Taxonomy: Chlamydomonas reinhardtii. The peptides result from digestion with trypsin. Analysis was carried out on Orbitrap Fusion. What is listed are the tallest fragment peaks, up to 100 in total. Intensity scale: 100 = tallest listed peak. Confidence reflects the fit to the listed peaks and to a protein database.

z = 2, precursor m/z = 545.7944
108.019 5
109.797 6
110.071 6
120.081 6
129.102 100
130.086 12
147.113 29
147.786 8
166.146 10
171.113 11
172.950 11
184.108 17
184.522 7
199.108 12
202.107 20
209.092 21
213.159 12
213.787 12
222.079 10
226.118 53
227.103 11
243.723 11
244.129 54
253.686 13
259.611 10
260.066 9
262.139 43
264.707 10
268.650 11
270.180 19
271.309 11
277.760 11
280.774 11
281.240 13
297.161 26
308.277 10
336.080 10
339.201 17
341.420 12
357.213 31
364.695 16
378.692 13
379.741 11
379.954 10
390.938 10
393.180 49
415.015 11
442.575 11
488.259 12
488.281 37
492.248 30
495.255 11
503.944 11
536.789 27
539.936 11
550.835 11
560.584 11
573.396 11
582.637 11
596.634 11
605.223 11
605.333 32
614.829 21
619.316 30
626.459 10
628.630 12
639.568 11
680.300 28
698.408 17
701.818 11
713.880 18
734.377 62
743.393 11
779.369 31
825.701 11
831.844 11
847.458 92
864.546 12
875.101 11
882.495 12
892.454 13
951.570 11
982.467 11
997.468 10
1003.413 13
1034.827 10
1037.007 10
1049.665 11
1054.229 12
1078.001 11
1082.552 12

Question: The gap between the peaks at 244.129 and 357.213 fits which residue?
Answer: Here the gap is 113.084, a match for leucine or isoleucine (L/I) with its residue mass of 113.084.

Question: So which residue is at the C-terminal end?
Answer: Lysine (K).

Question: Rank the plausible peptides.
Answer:
1) DKLELVMDK: near certain

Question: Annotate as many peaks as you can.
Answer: 147.113 y_1 | 262.139 y_2 | 393.180 y_3 | 492.248 y_4 | 605.333 y_5 | 734.377 y_6 | 847.458 y_7 | 488.281 y_8++ | 244.129 b_2 | 357.213 b_3 | 698.408 b_6 | 129.102 y_1-H2O | 130.086 y_1-NH3 | 226.118 b_2-H2O | 227.103 b_2-NH3 | 339.201 b_3-H2O | 536.789 parent-H2O++

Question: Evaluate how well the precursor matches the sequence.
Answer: The theoretical value, m/z 545.7943, yields a relative error of +0.2 ppm.

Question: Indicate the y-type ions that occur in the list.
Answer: y1, y2, y3, y4, y5, y6, y7 and y8.

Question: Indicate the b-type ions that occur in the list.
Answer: b2, b3 and b6.

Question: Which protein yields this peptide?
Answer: CBS domain-containing protein (CHLRE_12g528000v5, A8J5B8), residues 205 to 213 (not unique: other genes encoding it, 1).